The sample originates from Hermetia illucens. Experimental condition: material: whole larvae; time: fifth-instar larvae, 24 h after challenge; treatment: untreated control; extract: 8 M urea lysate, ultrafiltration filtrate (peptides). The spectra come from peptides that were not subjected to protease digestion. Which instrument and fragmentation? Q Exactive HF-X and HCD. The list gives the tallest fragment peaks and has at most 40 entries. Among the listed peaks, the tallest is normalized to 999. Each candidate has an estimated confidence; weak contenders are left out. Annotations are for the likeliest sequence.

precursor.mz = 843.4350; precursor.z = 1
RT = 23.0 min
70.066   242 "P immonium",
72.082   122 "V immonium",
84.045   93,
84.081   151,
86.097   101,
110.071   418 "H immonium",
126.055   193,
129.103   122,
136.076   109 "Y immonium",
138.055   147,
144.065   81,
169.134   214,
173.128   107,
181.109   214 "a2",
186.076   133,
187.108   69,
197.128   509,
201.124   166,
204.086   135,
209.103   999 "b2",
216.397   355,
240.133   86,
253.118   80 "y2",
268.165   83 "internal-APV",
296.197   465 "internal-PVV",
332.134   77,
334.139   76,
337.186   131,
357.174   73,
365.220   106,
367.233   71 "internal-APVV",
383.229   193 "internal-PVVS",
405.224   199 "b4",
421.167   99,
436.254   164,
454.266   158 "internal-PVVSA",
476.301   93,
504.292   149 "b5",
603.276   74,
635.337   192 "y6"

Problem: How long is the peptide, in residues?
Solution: 8 residues long.

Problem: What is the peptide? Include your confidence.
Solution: HAPVVSAY
Confidence in the match: 98%

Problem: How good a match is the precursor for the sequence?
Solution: Compared with the calculated m/z (843.4359), the error amounts to -1.1 ppm.

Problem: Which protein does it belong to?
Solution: Cuticle protein 16.5 (HERILL_LOCUS4692, A0A7R8UJA8), residues 31 to 38 (other genes whose proteins hold it: 2).

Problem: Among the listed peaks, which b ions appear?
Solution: b2, b4 and b5.